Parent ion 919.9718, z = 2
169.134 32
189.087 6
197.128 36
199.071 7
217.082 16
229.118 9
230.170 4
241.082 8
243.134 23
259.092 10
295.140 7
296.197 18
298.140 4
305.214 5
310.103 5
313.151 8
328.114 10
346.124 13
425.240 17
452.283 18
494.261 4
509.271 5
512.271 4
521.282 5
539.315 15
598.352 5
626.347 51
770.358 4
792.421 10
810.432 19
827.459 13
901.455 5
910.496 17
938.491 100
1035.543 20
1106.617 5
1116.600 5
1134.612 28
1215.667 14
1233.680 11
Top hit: [TMTpro]-FSSPSQPVVESEEL
Confidence: 99%
PTMs: a TMTpro tag on the N-terminus
Molecular formula: C75[13C]7H128N16[15N]2O29
Calculated monoisotopic mass: 1837.9270 Da
Share of listed intensity explained: 93%
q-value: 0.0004
From protein: Myopalladin (MYPN, A0A9F5MU78)
Protein positions: 1349-1362
Protein's organism: Python bivittatus
Neutral mass: 1837.929 Da
Residues whose order the peaks leave open: P4-S5, E10-L14
Peak annotations: {"b6": 938.491, "b3": 626.347, "int PV": 197.128, "int PV-CO": 169.134, "b8": 1134.612, "y2-H2O": 243.134, "b7": 1035.543, "b5": 810.432, "int PVV": 296.197, "b1": 452.283, "a6": 910.496, "int PVVE": 425.240, "int ES": 217.082, "b2": 539.315, "b9-H2O": 1215.667, "int ESE": 346.124, "b9": 1233.680, "b5-H2O": 792.421, "int ESE-H2O": 328.114, "int EE": 259.092, "int VE": 229.118, "int EE-H2O": 241.082, "int PSQ": 313.151, "int ES-H2O": 199.071, "int PSQ-H2O": 295.140, "int ES-CO": 189.087, "a8": 1106.617, "int PSQPV": 509.271, "y8": 901.455, "intact tag": 305.214, "b8-H2O": 1116.600, "a3": 598.352, "int PVVES": 512.271}

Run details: This one is from Python bivittatus. Sample details: material: heart ventricle tissue; mixed: pooled feeding timepoints (TMT multiplex). Enzyme: trypsin. Note that the instrument was Q Exactive HF-X. The software merged each recognised isotope cluster into one peak at charge 1.